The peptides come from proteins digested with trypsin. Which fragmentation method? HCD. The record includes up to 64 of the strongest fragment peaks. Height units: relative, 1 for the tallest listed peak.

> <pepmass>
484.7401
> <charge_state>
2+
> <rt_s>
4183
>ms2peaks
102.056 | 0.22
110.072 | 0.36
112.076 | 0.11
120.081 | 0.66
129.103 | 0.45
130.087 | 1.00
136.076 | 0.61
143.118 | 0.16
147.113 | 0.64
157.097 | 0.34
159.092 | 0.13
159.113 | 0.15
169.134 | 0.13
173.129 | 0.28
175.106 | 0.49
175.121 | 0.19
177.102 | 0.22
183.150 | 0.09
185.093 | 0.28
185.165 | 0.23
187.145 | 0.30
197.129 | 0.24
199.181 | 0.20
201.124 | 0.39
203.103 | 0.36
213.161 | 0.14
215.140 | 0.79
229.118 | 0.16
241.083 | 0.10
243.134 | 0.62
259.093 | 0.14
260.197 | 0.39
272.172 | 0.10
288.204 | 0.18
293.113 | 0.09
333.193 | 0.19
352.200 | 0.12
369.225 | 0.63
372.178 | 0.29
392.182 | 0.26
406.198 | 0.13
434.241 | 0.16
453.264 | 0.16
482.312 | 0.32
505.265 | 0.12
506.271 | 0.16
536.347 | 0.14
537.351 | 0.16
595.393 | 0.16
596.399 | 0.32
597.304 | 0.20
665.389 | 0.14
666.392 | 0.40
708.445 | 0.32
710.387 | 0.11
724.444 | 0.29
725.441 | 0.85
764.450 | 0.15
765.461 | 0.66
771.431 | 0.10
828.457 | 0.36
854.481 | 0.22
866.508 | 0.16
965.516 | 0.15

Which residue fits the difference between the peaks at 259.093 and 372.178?
It works out to 113.085, which fits leucine or isoleucine (L/I) (residue mass 113.084).

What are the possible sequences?
EELYTWK
P(correct): 0.99

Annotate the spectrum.
147.113 (y1); 333.193 (y2); 434.241 (y3); 597.304 (y4); 710.387 (y5); 259.093 (b2); 372.178 (b3); 129.103 (y1-H2O); 130.087 (y1-NH3); 241.083 (b2-H2O); 102.056 (a1); 406.198 (int ELY); 136.076 (Y immonium); 159.092 (W immonium)

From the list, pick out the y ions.
y1, y2, y3, y4 and y5.

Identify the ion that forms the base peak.
The ion y1-NH3 accounts for m/z 130.087: the last residue (K), charge 1+ after loss of ammonia.

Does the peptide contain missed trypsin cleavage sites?
There are none.